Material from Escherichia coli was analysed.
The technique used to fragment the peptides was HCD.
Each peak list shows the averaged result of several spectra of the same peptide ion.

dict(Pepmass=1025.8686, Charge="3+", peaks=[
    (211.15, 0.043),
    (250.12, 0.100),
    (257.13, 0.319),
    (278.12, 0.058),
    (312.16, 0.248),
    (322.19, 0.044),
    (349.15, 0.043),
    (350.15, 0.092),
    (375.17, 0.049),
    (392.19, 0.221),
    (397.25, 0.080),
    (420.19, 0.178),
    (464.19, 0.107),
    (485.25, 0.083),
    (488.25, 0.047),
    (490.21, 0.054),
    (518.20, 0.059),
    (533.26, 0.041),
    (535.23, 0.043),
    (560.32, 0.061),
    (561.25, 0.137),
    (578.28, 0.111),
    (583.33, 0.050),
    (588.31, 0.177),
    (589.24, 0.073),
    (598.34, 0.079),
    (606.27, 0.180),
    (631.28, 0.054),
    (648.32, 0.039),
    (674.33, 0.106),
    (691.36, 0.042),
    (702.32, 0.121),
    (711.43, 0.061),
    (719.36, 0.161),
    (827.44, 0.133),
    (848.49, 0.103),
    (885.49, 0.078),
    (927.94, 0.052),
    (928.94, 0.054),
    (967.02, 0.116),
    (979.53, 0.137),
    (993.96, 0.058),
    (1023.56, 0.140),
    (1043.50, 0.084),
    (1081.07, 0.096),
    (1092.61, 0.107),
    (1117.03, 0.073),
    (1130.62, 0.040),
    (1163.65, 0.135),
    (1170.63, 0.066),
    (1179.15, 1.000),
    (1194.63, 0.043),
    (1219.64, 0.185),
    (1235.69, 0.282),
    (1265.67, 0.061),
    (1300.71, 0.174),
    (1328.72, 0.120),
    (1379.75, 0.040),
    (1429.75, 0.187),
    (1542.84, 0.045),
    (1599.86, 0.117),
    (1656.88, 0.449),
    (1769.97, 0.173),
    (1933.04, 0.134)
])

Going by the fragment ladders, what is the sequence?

The uncharged mass of the precursor at m/z 1025.8686 (3+) is 3074.584 Da.

y ions read from the C-terminal end; the starting point is water plus a proton (19.018):
y2 322.19: +303.17 = possibly F + R
y3 485.25: +163.06 = Y
y4 598.34: +113.09 = L/I
y5 711.43: +113.09 = L/I
y6 848.49: +137.06 = H
y7 979.53: +131.04 = M
y8 1092.61: +113.08 = L/I
y9 1163.65: +71.04 = A
y10 1300.71: +137.06 = H
y11 1429.75: +129.04 = E
y12 1542.84: +113.09 = L/I
y13 1599.86: +57.02 = G
y14 1656.88: +57.02 = G
y15 1769.97: +113.09 = L/I
y16 1933.04: +163.07 = Y
Subtract the last y ion from the whole peptide (MH+): 1142.55 = a gap, not read here

b ladder, starting at 1.007 for a proton, read from the N-terminus:
b 257.13: +256.12 = perhaps Q + Q
b 420.19: +163.06 = Y
b 606.27: +186.08 = W
b 719.36: +113.09 = L/I

Across the two ladders, b 719.36 to the complement of y 1933.04: 424.20 = a gap, not read here

Partial sequence: {256.12}YWL{424.20}YLGGLEHALMHLLY{303.17}. I and L are not distinguished.

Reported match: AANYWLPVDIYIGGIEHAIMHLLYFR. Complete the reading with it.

256.12 = AAN (calculated 256.117)
424.20 = PVDI (calculated 424.232)
303.17 = FR (calculated 303.170)
Whole peptide: calculated 3074.584 Da, measured 3074.584.

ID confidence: very strong, 99%
Peaks accounted for: 211.15: int LP, 250.12: int NY-CO, 257.13: b3, 278.12: int NY, 312.16: int PVD, 322.19: y2, 349.15: int ANY, 350.15: int YW, 392.19: a4, 420.19: b4, 464.19: int NYW, 485.25: y3, 535.23: int ANYW, 578.28: a5, 588.31: int PVDIY, 589.24: b5-NH3, 598.34: y4, 606.27: b5, 691.36: a6, 711.43: y5, 719.36: b6, 848.49: y6, 885.49: y15++, 967.02: y16++, 979.53: y7, 1023.56: y17++, 1081.07: y18++, 1092.61: y8, 1130.62: y19++, 1163.65: y9, 1170.63: y20-NH3++, 1179.15: y20++, 1235.69: y21++, 1300.71: y10, 1328.72: y22++, 1429.75: y11, 1542.84: y12, 1599.86: y13, 1656.88: y14, 1769.97: y15, 1933.04: y16